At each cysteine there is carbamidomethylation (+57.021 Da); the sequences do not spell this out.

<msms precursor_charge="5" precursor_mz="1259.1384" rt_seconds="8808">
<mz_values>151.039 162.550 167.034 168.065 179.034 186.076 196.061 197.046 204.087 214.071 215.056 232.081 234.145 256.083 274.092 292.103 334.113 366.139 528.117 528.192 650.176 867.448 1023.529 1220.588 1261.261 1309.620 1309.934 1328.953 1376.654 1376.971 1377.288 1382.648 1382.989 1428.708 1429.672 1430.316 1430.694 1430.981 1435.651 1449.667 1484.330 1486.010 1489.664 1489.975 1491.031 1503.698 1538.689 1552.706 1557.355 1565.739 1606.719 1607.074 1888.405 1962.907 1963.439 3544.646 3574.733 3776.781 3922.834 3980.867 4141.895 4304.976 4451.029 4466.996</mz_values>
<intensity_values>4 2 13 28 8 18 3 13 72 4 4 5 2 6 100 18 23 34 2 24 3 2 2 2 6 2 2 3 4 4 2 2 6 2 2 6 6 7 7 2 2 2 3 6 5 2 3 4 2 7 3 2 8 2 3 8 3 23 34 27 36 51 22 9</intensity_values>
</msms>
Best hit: not identified

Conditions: organism=Carassius carassius. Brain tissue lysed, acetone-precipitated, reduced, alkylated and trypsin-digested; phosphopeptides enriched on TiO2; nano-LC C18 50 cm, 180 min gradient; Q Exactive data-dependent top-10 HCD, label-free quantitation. Recorded for this sample: material: brain; extract: phosphopeptides (TiO2 enrichment). The protein sample was treated with trypsin for digestion. For these measurements the instrument was Q Exactive.